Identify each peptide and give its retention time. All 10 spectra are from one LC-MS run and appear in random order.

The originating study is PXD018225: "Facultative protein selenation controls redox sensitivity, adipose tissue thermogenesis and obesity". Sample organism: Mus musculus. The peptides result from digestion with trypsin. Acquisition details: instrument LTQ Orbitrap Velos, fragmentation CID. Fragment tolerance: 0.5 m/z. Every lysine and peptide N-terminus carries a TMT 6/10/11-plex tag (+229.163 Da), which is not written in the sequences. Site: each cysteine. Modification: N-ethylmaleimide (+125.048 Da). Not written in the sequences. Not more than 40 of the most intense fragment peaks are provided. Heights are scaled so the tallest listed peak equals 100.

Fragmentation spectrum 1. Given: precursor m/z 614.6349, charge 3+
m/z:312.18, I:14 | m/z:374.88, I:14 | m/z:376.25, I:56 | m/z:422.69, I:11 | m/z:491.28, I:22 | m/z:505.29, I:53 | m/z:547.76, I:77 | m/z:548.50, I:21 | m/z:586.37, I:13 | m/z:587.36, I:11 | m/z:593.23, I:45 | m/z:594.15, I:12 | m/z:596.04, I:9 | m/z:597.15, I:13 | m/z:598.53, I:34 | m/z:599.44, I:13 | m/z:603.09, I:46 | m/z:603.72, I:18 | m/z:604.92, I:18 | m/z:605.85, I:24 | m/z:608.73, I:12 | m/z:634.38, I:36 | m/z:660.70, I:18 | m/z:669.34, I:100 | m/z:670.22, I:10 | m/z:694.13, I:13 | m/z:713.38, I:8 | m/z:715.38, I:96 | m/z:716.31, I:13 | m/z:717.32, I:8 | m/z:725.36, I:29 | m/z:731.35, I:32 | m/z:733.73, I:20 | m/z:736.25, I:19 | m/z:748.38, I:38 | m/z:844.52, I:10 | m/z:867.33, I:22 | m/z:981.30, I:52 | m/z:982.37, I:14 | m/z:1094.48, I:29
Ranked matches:
  MMEDMNLNEEK, 99%
Fragment matches:
m/z:312.18, I:14, id:n/a | m/z:374.88, I:14, id:y4^2 | m/z:376.25, I:56, id:y1 | m/z:422.69, I:11, id:n/a | m/z:491.28, I:22, id:b6^2 | m/z:505.29, I:53, id:y2 | m/z:547.76, I:77, id:b7^2 | m/z:548.50, I:21, id:n/a | m/z:586.37, I:13, id:n/a | m/z:587.36, I:11, id:n/a | m/z:593.23, I:45, id:a3 | m/z:594.15, I:12, id:n/a | m/z:596.04, I:9, id:n/a | m/z:597.15, I:13, id:n/a | m/z:598.53, I:34, id:n/a | m/z:599.44, I:13, id:n/a | m/z:603.09, I:46, id:n/a | m/z:603.72, I:18, id:n/a | m/z:604.92, I:18, id:n/a | m/z:605.85, I:24, id:n/a | m/z:608.73, I:12, id:prec-H2O^3 | m/z:634.38, I:36, id:y3 | m/z:660.70, I:18, id:n/a | m/z:669.34, I:100, id:b9^2 | m/z:670.22, I:10, id:n/a | m/z:694.13, I:13, id:n/a | m/z:713.38, I:8, id:n/a | m/z:715.38, I:96, id:n/a | m/z:716.31, I:13, id:n/a | m/z:717.32, I:8, id:n/a | m/z:725.36, I:29, id:n/a | m/z:731.35, I:32, id:y4-NH3 | m/z:733.73, I:20, id:b10^2 | m/z:736.25, I:19, id:b4 | m/z:748.38, I:38, id:y4 | m/z:844.52, I:10, id:n/a | m/z:867.33, I:22, id:b5 | m/z:981.30, I:52, id:b6 | m/z:982.37, I:14, id:b6 isotope | m/z:1094.48, I:29, id:b7
Elution time: 44.5 minutes

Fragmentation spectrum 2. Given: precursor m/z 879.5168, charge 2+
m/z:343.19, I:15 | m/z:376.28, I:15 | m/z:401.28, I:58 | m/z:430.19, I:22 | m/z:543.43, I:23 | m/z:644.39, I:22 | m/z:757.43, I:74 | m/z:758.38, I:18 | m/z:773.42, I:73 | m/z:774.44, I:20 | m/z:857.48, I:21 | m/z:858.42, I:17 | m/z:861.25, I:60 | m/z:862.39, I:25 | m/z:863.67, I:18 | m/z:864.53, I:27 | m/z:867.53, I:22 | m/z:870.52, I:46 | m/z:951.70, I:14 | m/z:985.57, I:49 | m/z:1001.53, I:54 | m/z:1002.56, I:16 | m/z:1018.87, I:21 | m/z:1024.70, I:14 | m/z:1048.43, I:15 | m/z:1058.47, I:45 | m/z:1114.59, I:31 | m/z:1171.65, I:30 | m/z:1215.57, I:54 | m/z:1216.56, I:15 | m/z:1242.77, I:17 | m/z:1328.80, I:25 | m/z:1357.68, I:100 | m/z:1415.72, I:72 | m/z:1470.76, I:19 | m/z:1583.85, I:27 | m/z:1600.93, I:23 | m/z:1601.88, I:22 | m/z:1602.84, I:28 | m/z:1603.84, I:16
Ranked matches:
  LSLTEVEGLADLIR, 99%
Fragment matches:
m/z:343.19, I:15, id:b1 | m/z:376.28, I:15, id:n/a | m/z:401.28, I:58, id:y3 | m/z:430.19, I:22, id:b2 | m/z:543.43, I:23, id:b3 | m/z:644.39, I:22, id:b4 | m/z:757.43, I:74, id:y7 | m/z:758.38, I:18, id:y7 isotope | m/z:773.42, I:73, id:b5 | m/z:774.44, I:20, id:b5 isotope | m/z:857.48, I:21, id:n/a | m/z:858.42, I:17, id:n/a | m/z:861.25, I:60, id:n/a | m/z:862.39, I:25, id:n/a | m/z:863.67, I:18, id:n/a | m/z:864.53, I:27, id:n/a | m/z:867.53, I:22, id:n/a | m/z:870.52, I:46, id:prec-H2O^2 | m/z:951.70, I:14, id:n/a | m/z:985.57, I:49, id:y9 | m/z:1001.53, I:54, id:b7 | m/z:1002.56, I:16, id:b7 isotope | m/z:1018.87, I:21, id:n/a | m/z:1024.70, I:14, id:n/a | m/z:1048.43, I:15, id:n/a | m/z:1058.47, I:45, id:b8 | m/z:1114.59, I:31, id:y10 | m/z:1171.65, I:30, id:b9 | m/z:1215.57, I:54, id:y11 | m/z:1216.56, I:15, id:y11 isotope | m/z:1242.77, I:17, id:b10 | m/z:1328.80, I:25, id:y12 | m/z:1357.68, I:100, id:b11 | m/z:1415.72, I:72, id:y13 | m/z:1470.76, I:19, id:b12 | m/z:1583.85, I:27, id:b13 | m/z:1600.93, I:23, id:n/a | m/z:1601.88, I:22, id:n/a | m/z:1602.84, I:28, id:n/a | m/z:1603.84, I:16, id:n/a
Elution time: 142.2 minutes

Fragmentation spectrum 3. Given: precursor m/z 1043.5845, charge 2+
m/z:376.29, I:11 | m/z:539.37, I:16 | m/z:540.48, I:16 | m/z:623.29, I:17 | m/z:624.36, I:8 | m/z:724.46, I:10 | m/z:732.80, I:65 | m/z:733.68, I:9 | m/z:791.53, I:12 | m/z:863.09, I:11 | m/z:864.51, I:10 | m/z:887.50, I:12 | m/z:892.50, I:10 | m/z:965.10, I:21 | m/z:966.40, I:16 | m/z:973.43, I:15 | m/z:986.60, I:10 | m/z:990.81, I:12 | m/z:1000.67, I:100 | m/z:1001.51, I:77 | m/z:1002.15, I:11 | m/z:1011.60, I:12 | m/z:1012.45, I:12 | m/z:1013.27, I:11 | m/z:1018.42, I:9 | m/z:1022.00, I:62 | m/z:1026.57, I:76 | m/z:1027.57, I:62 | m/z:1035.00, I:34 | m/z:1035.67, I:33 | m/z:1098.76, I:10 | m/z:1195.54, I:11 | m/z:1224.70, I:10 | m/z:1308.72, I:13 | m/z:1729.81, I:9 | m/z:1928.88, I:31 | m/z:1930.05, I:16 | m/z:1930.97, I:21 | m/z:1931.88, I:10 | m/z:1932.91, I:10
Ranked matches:
  MFDRIFGQANTSLK, 99%
Fragment matches:
m/z:376.29, I:11, id:y1 | m/z:539.37, I:16, id:n/a | m/z:540.48, I:16, id:n/a | m/z:623.29, I:17, id:b3 | m/z:624.36, I:8, id:b3 isotope | m/z:724.46, I:10, id:n/a | m/z:732.80, I:65, id:y11^2 | m/z:733.68, I:9, id:n/a | m/z:791.53, I:12, id:y5 | m/z:863.09, I:11, id:n/a | m/z:864.51, I:10, id:a5 | m/z:887.50, I:12, id:n/a | m/z:892.50, I:10, id:b5 | m/z:965.10, I:21, id:n/a | m/z:966.40, I:16, id:n/a | m/z:973.43, I:15, id:y7-NH3 | m/z:986.60, I:10, id:n/a | m/z:990.81, I:12, id:y7 | m/z:1000.67, I:100, id:n/a | m/z:1001.51, I:77, id:n/a | m/z:1002.15, I:11, id:n/a | m/z:1011.60, I:12, id:a6 | m/z:1012.45, I:12, id:n/a | m/z:1013.27, I:11, id:n/a | m/z:1018.42, I:9, id:n/a | m/z:1022.00, I:62, id:n/a | m/z:1026.57, I:76, id:n/a | m/z:1027.57, I:62, id:n/a | m/z:1035.00, I:34, id:prec-H2O^2 | m/z:1035.67, I:33, id:n/a | m/z:1098.76, I:10, id:n/a | m/z:1195.54, I:11, id:n/a | m/z:1224.70, I:10, id:b8 | m/z:1308.72, I:13, id:n/a | m/z:1729.81, I:9, id:n/a | m/z:1928.88, I:31, id:n/a | m/z:1930.05, I:16, id:n/a | m/z:1930.97, I:21, id:n/a | m/z:1931.88, I:10, id:n/a | m/z:1932.91, I:10, id:n/a
Elution time: 68.4 minutes

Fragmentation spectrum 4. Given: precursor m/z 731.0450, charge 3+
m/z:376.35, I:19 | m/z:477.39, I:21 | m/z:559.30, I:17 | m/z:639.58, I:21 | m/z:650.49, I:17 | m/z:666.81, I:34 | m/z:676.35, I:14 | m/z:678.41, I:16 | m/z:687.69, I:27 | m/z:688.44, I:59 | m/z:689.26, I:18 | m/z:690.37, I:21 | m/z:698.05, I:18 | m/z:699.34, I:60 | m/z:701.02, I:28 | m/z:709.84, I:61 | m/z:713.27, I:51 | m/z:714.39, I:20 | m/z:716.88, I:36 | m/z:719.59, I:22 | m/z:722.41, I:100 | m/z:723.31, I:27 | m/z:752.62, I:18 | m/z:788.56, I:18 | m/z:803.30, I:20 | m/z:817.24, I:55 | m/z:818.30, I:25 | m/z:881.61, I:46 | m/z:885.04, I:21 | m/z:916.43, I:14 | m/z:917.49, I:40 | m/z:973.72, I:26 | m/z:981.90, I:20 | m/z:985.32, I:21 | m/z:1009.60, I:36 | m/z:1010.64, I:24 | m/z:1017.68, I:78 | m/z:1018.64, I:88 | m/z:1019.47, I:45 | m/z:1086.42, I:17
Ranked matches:
  QCQTSKDEEEALAR, 99%
Fragment matches:
m/z:376.35, I:19, id:n/a | m/z:477.39, I:21, id:n/a | m/z:559.30, I:17, id:y5 | m/z:639.58, I:21, id:n/a | m/z:650.49, I:17, id:n/a | m/z:666.81, I:34, id:n/a | m/z:676.35, I:14, id:n/a | m/z:678.41, I:16, id:n/a | m/z:687.69, I:27, id:b7^2 | m/z:688.44, I:59, id:y6 | m/z:689.26, I:18, id:y6 isotope | m/z:690.37, I:21, id:n/a | m/z:698.05, I:18, id:n/a | m/z:699.34, I:60, id:n/a | m/z:701.02, I:28, id:n/a | m/z:709.84, I:61, id:n/a | m/z:713.27, I:51, id:n/a | m/z:714.39, I:20, id:n/a | m/z:716.88, I:36, id:n/a | m/z:719.59, I:22, id:n/a | m/z:722.41, I:100, id:n/a | m/z:723.31, I:27, id:n/a | m/z:752.62, I:18, id:b8^2 | m/z:788.56, I:18, id:n/a | m/z:803.30, I:20, id:y12^2 | m/z:817.24, I:55, id:b9^2 or y7 | m/z:818.30, I:25, id:n/a | m/z:881.61, I:46, id:b10^2 | m/z:885.04, I:21, id:n/a | m/z:916.43, I:14, id:n/a | m/z:917.49, I:40, id:n/a | m/z:973.72, I:26, id:b12^2 | m/z:981.90, I:20, id:n/a | m/z:985.32, I:21, id:n/a | m/z:1009.60, I:36, id:n/a | m/z:1010.64, I:24, id:n/a | m/z:1017.68, I:78, id:n/a | m/z:1018.64, I:88, id:n/a | m/z:1019.47, I:45, id:n/a | m/z:1086.42, I:17, id:n/a
Elution time: 22.8 minutes

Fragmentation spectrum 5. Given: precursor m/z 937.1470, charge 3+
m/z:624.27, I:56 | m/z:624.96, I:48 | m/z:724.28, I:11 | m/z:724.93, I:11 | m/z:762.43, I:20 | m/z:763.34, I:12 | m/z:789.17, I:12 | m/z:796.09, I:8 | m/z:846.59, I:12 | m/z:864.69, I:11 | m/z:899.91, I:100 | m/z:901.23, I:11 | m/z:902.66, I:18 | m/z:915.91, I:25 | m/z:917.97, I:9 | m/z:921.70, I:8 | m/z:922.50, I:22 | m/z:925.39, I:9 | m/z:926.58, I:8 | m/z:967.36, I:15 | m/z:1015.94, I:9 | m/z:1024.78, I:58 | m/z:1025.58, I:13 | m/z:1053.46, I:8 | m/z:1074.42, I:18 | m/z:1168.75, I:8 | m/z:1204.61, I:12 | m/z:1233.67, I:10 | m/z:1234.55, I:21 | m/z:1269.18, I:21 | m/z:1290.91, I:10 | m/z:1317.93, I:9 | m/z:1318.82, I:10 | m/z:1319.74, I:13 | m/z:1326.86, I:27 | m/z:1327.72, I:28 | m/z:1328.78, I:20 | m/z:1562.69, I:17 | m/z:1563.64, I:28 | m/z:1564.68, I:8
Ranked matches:
  LMTEKADAEENLEDVMEEVR, 99%
Fragment matches:
m/z:624.27, I:56, id:b7^2 | m/z:624.96, I:48, id:n/a | m/z:724.28, I:11, id:b9^2 | m/z:724.93, I:11, id:n/a | m/z:762.43, I:20, id:y6 | m/z:763.34, I:12, id:y6 isotope | m/z:789.17, I:12, id:b10^2 | m/z:796.09, I:8, id:n/a | m/z:846.59, I:12, id:n/a | m/z:864.69, I:11, id:n/a | m/z:899.91, I:100, id:n/a | m/z:901.23, I:11, id:n/a | m/z:902.66, I:18, id:b12^2 | m/z:915.91, I:25, id:n/a | m/z:917.97, I:9, id:n/a | m/z:921.70, I:8, id:n/a | m/z:922.50, I:22, id:n/a | m/z:925.39, I:9, id:n/a | m/z:926.58, I:8, id:n/a | m/z:967.36, I:15, id:b13^2 | m/z:1015.94, I:9, id:n/a | m/z:1024.78, I:58, id:b14^2 | m/z:1025.58, I:13, id:n/a | m/z:1053.46, I:8, id:y16^2 | m/z:1074.42, I:18, id:b15^2 | m/z:1168.75, I:8, id:y18^2 | m/z:1204.61, I:12, id:n/a | m/z:1233.67, I:10, id:y10 | m/z:1234.55, I:21, id:y19^2 | m/z:1269.18, I:21, id:n/a | m/z:1290.91, I:10, id:n/a | m/z:1317.93, I:9, id:n/a | m/z:1318.82, I:10, id:b8 | m/z:1319.74, I:13, id:n/a | m/z:1326.86, I:27, id:n/a | m/z:1327.72, I:28, id:n/a | m/z:1328.78, I:20, id:n/a | m/z:1562.69, I:17, id:y13 | m/z:1563.64, I:28, id:n/a | m/z:1564.68, I:8, id:n/a
Elution time: 95.5 minutes

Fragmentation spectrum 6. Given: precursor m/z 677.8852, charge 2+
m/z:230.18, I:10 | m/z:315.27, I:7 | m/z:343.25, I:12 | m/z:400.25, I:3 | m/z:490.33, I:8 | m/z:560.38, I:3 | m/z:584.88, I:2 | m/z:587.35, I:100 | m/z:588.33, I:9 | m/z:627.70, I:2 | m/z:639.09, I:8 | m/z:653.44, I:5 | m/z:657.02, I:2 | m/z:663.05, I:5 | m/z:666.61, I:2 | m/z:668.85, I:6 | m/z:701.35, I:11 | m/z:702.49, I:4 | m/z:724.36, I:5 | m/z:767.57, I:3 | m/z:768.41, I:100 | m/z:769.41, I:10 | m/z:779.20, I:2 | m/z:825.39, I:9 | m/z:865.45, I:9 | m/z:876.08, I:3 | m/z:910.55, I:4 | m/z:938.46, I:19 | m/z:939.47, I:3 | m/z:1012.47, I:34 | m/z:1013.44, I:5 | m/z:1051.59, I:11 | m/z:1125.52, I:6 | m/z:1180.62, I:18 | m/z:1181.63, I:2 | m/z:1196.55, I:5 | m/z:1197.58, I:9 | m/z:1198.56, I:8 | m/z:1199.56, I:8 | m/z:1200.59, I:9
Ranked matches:
  IFYDGILER, 99%
Fragment matches:
m/z:230.18, I:10, id:n/a | m/z:315.27, I:7, id:a1 | m/z:343.25, I:12, id:b1 | m/z:400.25, I:3, id:y3-NH3 | m/z:490.33, I:8, id:b2 | m/z:560.38, I:3, id:n/a | m/z:584.88, I:2, id:n/a | m/z:587.35, I:100, id:y5 | m/z:588.33, I:9, id:y5 isotope | m/z:627.70, I:2, id:n/a | m/z:639.09, I:8, id:n/a | m/z:653.44, I:5, id:b3 | m/z:657.02, I:2, id:n/a | m/z:663.05, I:5, id:n/a | m/z:666.61, I:2, id:n/a | m/z:668.85, I:6, id:prec-H2O^2 | m/z:701.35, I:11, id:n/a | m/z:702.49, I:4, id:n/a | m/z:724.36, I:5, id:n/a | m/z:767.57, I:3, id:n/a | m/z:768.41, I:100, id:b4 | m/z:769.41, I:10, id:b4 isotope | m/z:779.20, I:2, id:n/a | m/z:825.39, I:9, id:b5 | m/z:865.45, I:9, id:y7 | m/z:876.08, I:3, id:n/a | m/z:910.55, I:4, id:a6 | m/z:938.46, I:19, id:b6 | m/z:939.47, I:3, id:b6 isotope | m/z:1012.47, I:34, id:y8 | m/z:1013.44, I:5, id:y8 isotope | m/z:1051.59, I:11, id:b7 | m/z:1125.52, I:6, id:n/a | m/z:1180.62, I:18, id:b8 | m/z:1181.63, I:2, id:b8 isotope | m/z:1196.55, I:5, id:n/a | m/z:1197.58, I:9, id:n/a | m/z:1198.56, I:8, id:n/a | m/z:1199.56, I:8, id:n/a | m/z:1200.59, I:9, id:n/a
Elution time: 67.6 minutes

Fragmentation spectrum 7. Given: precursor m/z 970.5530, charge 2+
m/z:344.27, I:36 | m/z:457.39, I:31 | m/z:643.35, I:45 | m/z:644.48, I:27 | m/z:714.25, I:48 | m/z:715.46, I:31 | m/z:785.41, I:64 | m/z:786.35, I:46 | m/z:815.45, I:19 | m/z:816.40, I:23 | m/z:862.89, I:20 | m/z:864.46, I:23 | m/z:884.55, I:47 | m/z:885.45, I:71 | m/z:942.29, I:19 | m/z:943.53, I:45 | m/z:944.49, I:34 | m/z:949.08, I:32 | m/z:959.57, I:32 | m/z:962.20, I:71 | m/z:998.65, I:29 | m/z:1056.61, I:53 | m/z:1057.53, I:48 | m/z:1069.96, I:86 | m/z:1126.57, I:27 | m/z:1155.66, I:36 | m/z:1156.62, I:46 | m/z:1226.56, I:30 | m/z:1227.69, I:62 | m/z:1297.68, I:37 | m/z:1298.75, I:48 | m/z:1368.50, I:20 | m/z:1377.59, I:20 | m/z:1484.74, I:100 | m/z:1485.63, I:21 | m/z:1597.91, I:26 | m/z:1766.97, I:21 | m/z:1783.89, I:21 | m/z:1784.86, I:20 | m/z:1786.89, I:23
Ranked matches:
  NLWAAVLQQNGVLER, 99%
Fragment matches:
m/z:344.27, I:36, id:b1 | m/z:457.39, I:31, id:b2 | m/z:643.35, I:45, id:b3 | m/z:644.48, I:27, id:n/a | m/z:714.25, I:48, id:n/a | m/z:715.46, I:31, id:n/a | m/z:785.41, I:64, id:b5 | m/z:786.35, I:46, id:n/a | m/z:815.45, I:19, id:y7 | m/z:816.40, I:23, id:n/a | m/z:862.89, I:20, id:n/a | m/z:864.46, I:23, id:n/a | m/z:884.55, I:47, id:b6 | m/z:885.45, I:71, id:n/a | m/z:942.29, I:19, id:n/a | m/z:943.53, I:45, id:y8 | m/z:944.49, I:34, id:y8 isotope | m/z:949.08, I:32, id:n/a | m/z:959.57, I:32, id:n/a | m/z:962.20, I:71, id:n/a | m/z:998.65, I:29, id:n/a | m/z:1056.61, I:53, id:y9 | m/z:1057.53, I:48, id:n/a | m/z:1069.96, I:86, id:n/a | m/z:1126.57, I:27, id:n/a | m/z:1155.66, I:36, id:y10 | m/z:1156.62, I:46, id:n/a | m/z:1226.56, I:30, id:y11 | m/z:1227.69, I:62, id:n/a | m/z:1297.68, I:37, id:y12 | m/z:1298.75, I:48, id:n/a | m/z:1368.50, I:20, id:n/a | m/z:1377.59, I:20, id:n/a | m/z:1484.74, I:100, id:n/a | m/z:1485.63, I:21, id:n/a | m/z:1597.91, I:26, id:n/a | m/z:1766.97, I:21, id:n/a | m/z:1783.89, I:21, id:n/a | m/z:1784.86, I:20, id:n/a | m/z:1786.89, I:23, id:n/a
Elution time: 95.4 minutes

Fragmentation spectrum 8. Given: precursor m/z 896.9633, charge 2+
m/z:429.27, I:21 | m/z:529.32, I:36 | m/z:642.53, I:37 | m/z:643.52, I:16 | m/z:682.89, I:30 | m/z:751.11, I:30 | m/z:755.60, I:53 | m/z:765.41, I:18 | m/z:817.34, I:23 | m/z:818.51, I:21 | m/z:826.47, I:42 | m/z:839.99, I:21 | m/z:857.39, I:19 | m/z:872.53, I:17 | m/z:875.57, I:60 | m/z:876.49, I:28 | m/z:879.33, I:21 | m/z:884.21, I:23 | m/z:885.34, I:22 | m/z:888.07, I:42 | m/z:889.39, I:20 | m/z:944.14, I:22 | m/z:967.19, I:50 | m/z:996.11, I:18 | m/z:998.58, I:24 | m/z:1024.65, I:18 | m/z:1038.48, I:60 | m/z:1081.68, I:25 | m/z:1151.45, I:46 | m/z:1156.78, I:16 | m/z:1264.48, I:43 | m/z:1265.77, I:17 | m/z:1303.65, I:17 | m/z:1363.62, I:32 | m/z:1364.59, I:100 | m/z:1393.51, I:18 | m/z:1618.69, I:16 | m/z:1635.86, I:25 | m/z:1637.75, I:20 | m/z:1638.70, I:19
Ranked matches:
  GLELIASENFCSR, 99%
Fragment matches:
m/z:429.27, I:21, id:n/a | m/z:529.32, I:36, id:b3 | m/z:642.53, I:37, id:b4 | m/z:643.52, I:16, id:b4 isotope | m/z:682.89, I:30, id:n/a | m/z:751.11, I:30, id:y5 | m/z:755.60, I:53, id:b5 | m/z:765.41, I:18, id:n/a | m/z:817.34, I:23, id:n/a | m/z:818.51, I:21, id:n/a | m/z:826.47, I:42, id:b6 | m/z:839.99, I:21, id:n/a | m/z:857.39, I:19, id:n/a | m/z:872.53, I:17, id:n/a | m/z:875.57, I:60, id:n/a | m/z:876.49, I:28, id:n/a | m/z:879.33, I:21, id:n/a | m/z:884.21, I:23, id:n/a | m/z:885.34, I:22, id:n/a | m/z:888.07, I:42, id:prec-H2O^2 | m/z:889.39, I:20, id:n/a | m/z:944.14, I:22, id:n/a | m/z:967.19, I:50, id:y7 | m/z:996.11, I:18, id:n/a | m/z:998.58, I:24, id:n/a | m/z:1024.65, I:18, id:b8-H2O | m/z:1038.48, I:60, id:y8 | m/z:1081.68, I:25, id:n/a | m/z:1151.45, I:46, id:y9 | m/z:1156.78, I:16, id:b9 | m/z:1264.48, I:43, id:y10 | m/z:1265.77, I:17, id:n/a | m/z:1303.65, I:17, id:b10 | m/z:1363.62, I:32, id:n/a | m/z:1364.59, I:100, id:n/a | m/z:1393.51, I:18, id:y11 | m/z:1618.69, I:16, id:b12 | m/z:1635.86, I:25, id:n/a | m/z:1637.75, I:20, id:n/a | m/z:1638.70, I:19, id:n/a
Elution time: 97.1 minutes

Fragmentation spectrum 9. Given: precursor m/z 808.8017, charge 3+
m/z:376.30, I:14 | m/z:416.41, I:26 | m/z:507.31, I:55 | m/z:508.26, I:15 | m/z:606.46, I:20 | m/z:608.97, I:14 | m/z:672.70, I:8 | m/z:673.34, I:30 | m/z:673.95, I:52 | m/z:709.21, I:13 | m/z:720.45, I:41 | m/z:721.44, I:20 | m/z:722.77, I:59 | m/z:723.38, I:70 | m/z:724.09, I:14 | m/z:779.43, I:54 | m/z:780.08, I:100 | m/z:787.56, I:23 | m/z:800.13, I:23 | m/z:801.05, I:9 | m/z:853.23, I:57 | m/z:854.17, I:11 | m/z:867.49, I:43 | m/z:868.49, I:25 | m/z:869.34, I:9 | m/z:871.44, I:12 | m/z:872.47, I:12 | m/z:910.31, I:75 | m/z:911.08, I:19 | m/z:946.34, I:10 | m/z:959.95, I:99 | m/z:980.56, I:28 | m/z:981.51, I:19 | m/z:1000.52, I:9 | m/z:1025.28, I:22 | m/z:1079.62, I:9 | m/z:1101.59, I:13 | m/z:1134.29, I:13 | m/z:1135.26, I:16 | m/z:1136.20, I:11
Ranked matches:
  EKDSLGQEVLFNVMK, 99%
Fragment matches:
m/z:376.30, I:14, id:y1 | m/z:416.41, I:26, id:b3^2 | m/z:507.31, I:55, id:y2 | m/z:508.26, I:15, id:y2 isotope | m/z:606.46, I:20, id:y3 | m/z:608.97, I:14, id:b7^2 | m/z:672.70, I:8, id:n/a | m/z:673.34, I:30, id:b8^2 | m/z:673.95, I:52, id:n/a | m/z:709.21, I:13, id:n/a | m/z:720.45, I:41, id:y4 | m/z:721.44, I:20, id:y4 isotope | m/z:722.77, I:59, id:n/a | m/z:723.38, I:70, id:b9^2 | m/z:724.09, I:14, id:n/a | m/z:779.43, I:54, id:b10^2 | m/z:780.08, I:100, id:n/a | m/z:787.56, I:23, id:n/a | m/z:800.13, I:23, id:n/a | m/z:801.05, I:9, id:n/a | m/z:853.23, I:57, id:b11^2 | m/z:854.17, I:11, id:n/a | m/z:867.49, I:43, id:y5 | m/z:868.49, I:25, id:y5 isotope | m/z:869.34, I:9, id:n/a | m/z:871.44, I:12, id:n/a | m/z:872.47, I:12, id:n/a | m/z:910.31, I:75, id:b12^2 | m/z:911.08, I:19, id:n/a | m/z:946.34, I:10, id:n/a | m/z:959.95, I:99, id:b13^2 | m/z:980.56, I:28, id:y6 | m/z:981.51, I:19, id:y6 isotope | m/z:1000.52, I:9, id:n/a | m/z:1025.28, I:22, id:b14^2 | m/z:1079.62, I:9, id:y7 | m/z:1101.59, I:13, id:n/a | m/z:1134.29, I:13, id:n/a | m/z:1135.26, I:16, id:n/a | m/z:1136.20, I:11, id:n/a
Elution time: 77.0 minutes

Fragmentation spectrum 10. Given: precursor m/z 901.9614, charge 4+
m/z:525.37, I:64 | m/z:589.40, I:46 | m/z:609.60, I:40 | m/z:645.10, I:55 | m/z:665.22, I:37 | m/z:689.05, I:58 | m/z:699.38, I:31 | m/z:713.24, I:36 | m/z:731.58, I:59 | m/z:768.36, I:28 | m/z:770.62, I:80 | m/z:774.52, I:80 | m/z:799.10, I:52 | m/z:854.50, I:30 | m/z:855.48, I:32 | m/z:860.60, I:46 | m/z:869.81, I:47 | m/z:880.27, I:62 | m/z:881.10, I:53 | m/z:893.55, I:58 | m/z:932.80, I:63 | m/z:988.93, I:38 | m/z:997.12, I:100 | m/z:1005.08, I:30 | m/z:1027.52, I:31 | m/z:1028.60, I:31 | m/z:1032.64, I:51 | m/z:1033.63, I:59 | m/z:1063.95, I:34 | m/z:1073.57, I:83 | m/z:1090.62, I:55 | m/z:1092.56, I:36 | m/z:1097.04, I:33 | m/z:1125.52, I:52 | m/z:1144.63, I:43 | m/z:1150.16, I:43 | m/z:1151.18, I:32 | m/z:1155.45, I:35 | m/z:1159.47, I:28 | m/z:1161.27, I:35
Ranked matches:
  KLLFQEAHNGPAVEAQEEEEEQDHGVGR, 99%
Fragment matches:
m/z:525.37, I:64, id:y5 | m/z:589.40, I:46, id:n/a | m/z:609.60, I:40, id:b6^2 | m/z:645.10, I:55, id:b7^2 | m/z:665.22, I:37, id:n/a | m/z:689.05, I:58, id:n/a | m/z:699.38, I:31, id:n/a | m/z:713.24, I:36, id:n/a | m/z:731.58, I:59, id:n/a | m/z:768.36, I:28, id:y7 | m/z:770.62, I:80, id:b9^2 | m/z:774.52, I:80, id:n/a | m/z:799.10, I:52, id:b10^2 | m/z:854.50, I:30, id:b19-H2O^3 | m/z:855.48, I:32, id:n/a | m/z:860.60, I:46, id:n/a | m/z:869.81, I:47, id:n/a | m/z:880.27, I:62, id:n/a | m/z:881.10, I:53, id:n/a | m/z:893.55, I:58, id:n/a | m/z:932.80, I:63, id:n/a | m/z:988.93, I:38, id:n/a | m/z:997.12, I:100, id:b14^2 | m/z:1005.08, I:30, id:y18^2 | m/z:1027.52, I:31, id:n/a | m/z:1028.60, I:31, id:n/a | m/z:1032.64, I:51, id:b15^2 | m/z:1033.63, I:59, id:y19^2 | m/z:1063.95, I:34, id:n/a | m/z:1073.57, I:83, id:n/a | m/z:1090.62, I:55, id:y20^2 | m/z:1092.56, I:36, id:n/a | m/z:1097.04, I:33, id:b16^2 | m/z:1125.52, I:52, id:n/a | m/z:1144.63, I:43, id:n/a | m/z:1150.16, I:43, id:n/a | m/z:1151.18, I:32, id:n/a | m/z:1155.45, I:35, id:y10 | m/z:1159.47, I:28, id:y21^2 | m/z:1161.27, I:35, id:b17^2
Elution time: 30.9 minutes